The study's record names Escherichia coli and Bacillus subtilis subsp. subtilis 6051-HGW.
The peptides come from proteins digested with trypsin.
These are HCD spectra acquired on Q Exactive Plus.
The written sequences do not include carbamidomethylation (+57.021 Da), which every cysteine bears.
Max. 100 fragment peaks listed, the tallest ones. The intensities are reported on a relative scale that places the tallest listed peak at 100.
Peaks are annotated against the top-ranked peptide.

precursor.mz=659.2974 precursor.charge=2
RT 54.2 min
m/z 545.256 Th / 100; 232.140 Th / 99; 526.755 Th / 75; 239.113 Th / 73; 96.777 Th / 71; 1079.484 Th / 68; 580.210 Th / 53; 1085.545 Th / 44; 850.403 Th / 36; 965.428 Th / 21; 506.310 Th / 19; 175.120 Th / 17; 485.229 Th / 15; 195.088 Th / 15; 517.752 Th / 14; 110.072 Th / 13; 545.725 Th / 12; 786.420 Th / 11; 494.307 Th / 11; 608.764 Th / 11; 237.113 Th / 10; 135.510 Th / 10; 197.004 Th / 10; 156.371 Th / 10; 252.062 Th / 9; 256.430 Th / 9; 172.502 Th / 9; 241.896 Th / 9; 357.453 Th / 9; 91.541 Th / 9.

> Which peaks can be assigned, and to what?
[(175.120, "y1+"), (850.403, "y6+"), (965.428, "y7+"), (1079.484, "y8+"), (608.764, "y9++"), (239.113, "b2+"), (110.072, "imm(H)")]

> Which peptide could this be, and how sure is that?
THNDYYYSVR (near certain)

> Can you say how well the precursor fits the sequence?
+1.3 ppm, based on a calculated m/z of 659.2966.

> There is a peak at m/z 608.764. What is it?
The ion observed at m/z 608.764 is y9++. It represents the last 9 residues (HNDYYYSVR), charge 2+.